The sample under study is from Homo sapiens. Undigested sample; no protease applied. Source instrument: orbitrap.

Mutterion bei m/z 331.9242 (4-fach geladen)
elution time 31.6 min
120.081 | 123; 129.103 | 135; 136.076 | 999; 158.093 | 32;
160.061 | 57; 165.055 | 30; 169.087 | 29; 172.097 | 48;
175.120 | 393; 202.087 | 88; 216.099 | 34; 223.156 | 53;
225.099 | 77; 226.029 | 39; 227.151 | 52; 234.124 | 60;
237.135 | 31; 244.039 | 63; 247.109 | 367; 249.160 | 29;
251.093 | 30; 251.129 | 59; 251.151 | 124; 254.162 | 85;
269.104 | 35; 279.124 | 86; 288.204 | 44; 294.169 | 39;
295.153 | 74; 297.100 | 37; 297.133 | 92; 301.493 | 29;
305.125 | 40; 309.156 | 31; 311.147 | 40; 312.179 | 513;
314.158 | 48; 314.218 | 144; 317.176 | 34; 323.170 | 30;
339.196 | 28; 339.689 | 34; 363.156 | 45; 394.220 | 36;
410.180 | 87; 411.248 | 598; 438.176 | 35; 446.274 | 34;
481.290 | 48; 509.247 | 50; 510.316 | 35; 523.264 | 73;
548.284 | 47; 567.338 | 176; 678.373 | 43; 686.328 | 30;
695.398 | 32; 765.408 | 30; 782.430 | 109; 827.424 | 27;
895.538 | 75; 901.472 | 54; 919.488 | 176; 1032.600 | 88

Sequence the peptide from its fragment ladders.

Neutral precursor mass: 1323.668 Da, from m/z 331.9242 at charge 4+.

Reading the y ions from the C-terminus, with water plus a proton (19.018) as the start:
y1 175.120: +156.102 = R
y2 312.179: +137.059 = H
y3 411.248: +99.069 = V
y4 510.316: +99.068 = V
y5 567.338: +57.022 = G
y6 695.398: +128.060 = Q
y7 782.430: +87.032 = S
y8 919.488: +137.058 = H
What is left from the last y ion to MH+: 405.19 = an unassigned stretch

Combined: [405.19 Da]HSQGVVHR. These steps give only the mass of each gap.

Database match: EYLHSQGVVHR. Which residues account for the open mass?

405.19 Da is EYL, whose residues add up to 405.190.
Calculated mass 1323.668 Da; observed 1323.668 Da.

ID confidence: very high, 99%
Interpreted peaks: 136.076 [immonium Y], 158.093 [y1-NH3], 175.120 [y1], 216.099 [int. SQ], 223.156 [int. LH-CO], 225.099 [int. HS], 237.135 [int. VH], 251.151 [int. LH], 294.169 [y2-H2O], 295.153 [y2-NH3], 312.179 [y2], 339.689 [y6-NH3²⁺], 394.220 [y3-NH3], 410.180 [int. HSQG], 411.248 [y3], 510.316 [y4], 567.338 [y5], 678.373 [y6-NH3], 695.398 [y6], 765.408 [y7-NH3], 782.430 [y7], 901.472 [y8-H2O], 919.488 [y8]